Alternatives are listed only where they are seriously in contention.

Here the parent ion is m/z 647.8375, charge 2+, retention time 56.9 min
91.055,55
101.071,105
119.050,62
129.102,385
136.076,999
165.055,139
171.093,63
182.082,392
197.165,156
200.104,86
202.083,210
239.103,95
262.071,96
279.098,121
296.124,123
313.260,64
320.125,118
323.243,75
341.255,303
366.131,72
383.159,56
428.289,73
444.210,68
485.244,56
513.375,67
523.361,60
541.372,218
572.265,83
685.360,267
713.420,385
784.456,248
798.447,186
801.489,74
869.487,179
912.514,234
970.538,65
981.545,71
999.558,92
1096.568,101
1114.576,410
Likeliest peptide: KVISLGDAQSNY, probability 0.99
Modifications: none; Molecular formula: C56H91N15O20; Precursor mass error: +3.1 ppm; Intensity explained: 62%; Organism: Homo sapiens
What each peak is:
101.071: imm. Q
136.076: imm. Y
182.082: y1+
200.104: internal AQ
202.083: internal SN
279.098: y2-NH3+
296.124: y2+
313.260: a3+
323.243: b3-H2O+
341.255: b3+
366.131: y3-NH3+
383.159: y3+
428.289: b4+
513.375: a5+
523.361: b5-H2O+
541.372: b5+
713.420: b7+
784.456: b8+
912.514: b9+
981.545: b10-H2O+
999.558: b10+
1096.568: b11-NH3+

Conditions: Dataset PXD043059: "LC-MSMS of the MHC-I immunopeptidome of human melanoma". The biological source of the sample is Homo sapiens. The sample: extract: MHC class I immunoprecipitated peptides. The spectra come from peptides that were not subjected to protease digestion. Instrument | orbitrap.